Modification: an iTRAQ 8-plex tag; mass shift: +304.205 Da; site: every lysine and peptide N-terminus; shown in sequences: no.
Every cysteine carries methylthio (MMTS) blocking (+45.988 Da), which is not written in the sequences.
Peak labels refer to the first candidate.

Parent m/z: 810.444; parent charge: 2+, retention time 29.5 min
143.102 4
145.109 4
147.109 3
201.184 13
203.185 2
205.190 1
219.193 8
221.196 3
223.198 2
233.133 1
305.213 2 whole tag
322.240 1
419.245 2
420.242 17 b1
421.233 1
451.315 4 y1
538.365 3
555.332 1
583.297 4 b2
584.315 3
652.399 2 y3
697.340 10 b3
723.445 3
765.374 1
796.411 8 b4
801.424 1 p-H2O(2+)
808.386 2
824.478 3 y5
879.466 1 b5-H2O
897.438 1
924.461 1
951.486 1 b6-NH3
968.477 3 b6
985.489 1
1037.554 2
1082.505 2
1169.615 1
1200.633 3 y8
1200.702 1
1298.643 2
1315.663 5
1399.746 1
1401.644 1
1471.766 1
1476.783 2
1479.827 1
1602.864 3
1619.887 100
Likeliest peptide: DYNVTANSK
Match confidence: secure, 99%
Next best: none close
Calculated mass: 1618.8776 Da | Intensity explained: 24% | Source protein: L-lactate dehydrogenase A chain (LDHA, P00338) | Residues: 82-90 | Order not shown by the fragments: T5-A6, N7-S8

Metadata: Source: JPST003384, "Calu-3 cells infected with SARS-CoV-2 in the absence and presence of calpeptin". The biological source of the sample is Homo sapiens. Experimental condition: strain: Calu-3; material: cells. Proteins were cut into peptides with trypsin. The experiment used TripleTOF 5600 as its mass spectrometer.